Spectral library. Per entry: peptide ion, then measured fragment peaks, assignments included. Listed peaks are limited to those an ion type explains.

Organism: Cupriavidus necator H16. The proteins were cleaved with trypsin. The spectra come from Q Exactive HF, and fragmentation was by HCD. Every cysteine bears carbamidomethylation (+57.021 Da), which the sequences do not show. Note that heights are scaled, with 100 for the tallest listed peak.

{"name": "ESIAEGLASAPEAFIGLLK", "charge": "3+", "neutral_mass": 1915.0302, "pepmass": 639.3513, "mzs": [143.1179, 147.1127, 171.1128, 199.0715, 199.1079, 201.0873, 217.0821, 227.1026, 258.1085, 260.1972, 298.1393, 312.1553, 371.1924, 383.1924, 430.3024, 445.2085, 494.2973, 512.2336, 543.3868, 558.2920, 569.2563, 587.2678, 672.3564, 682.3402, 690.4551, 700.3460, 753.3784, 761.4921, 771.3883, 840.4095, 890.5350, 987.5877, 1058.6274, 1145.6570], "intensities": [5, 10, 5, 9, 14, 13, 5, 22, 14, 8, 12, 17, 6, 17, 17, 6, 77, 8, 11, 4, 16, 11, 4, 11, 15, 8, 5, 34, 4, 9, 27, 100, 6, 9], "ann": ["internal GL-28", "y1", "internal GL", "b2-18", "internal PE-28", "internal AE", "b2", "internal PE", "internal AEG", "y2", "internal APE", "b3-18", "internal IAEG", "b4-18", "y4", "internal PEAF", "y9^2", "b5-18", "y5", "internal PEAFI", "b6-18", "b6", "a7", "b7-18", "y6", "b7", "b8-18", "y7", "b8", "b9-18", "y8", "y9", "y10", "y11"]}
Reliability: 0.99

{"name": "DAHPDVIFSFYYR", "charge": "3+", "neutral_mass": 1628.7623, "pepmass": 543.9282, "mzs": [120.0810, 136.0759, 158.0923, 159.0766, 175.1191, 185.1652, 187.0714, 207.1130, 213.0869, 213.1599, 217.0974, 235.1078, 306.1198, 312.1558, 321.1553, 324.1303, 338.1821, 484.2201, 501.2459, 536.2103, 607.2830, 635.2786, 648.3140, 717.3372, 720.3695, 735.3461, 748.3624, 864.4019, 867.4386, 882.4149, 895.4298, 964.4518], "intensities": [100, 11, 3, 2, 13, 2, 3, 17, 5, 2, 2, 7, 3, 4, 7, 28, 9, 3, 31, 16, 14, 54, 27, 3, 5, 50, 33, 8, 2, 31, 5, 4], "ann": ["F immonium", "Y immonium", "y1-17", "a2", "y1", "internal VI-28", "b2", "internal FS-28", "internal PD", "internal VI", "internal FS-18", "internal FS", "b3-18", "internal PDV", "y2-17", "b3", "y2", "y3-17", "y3", "b5", "a6", "b6", "y4", "y5-18", "a7", "y5", "b7", "y6-18", "a8", "y6", "b8", "b9-18"]}
Reliability: 0.99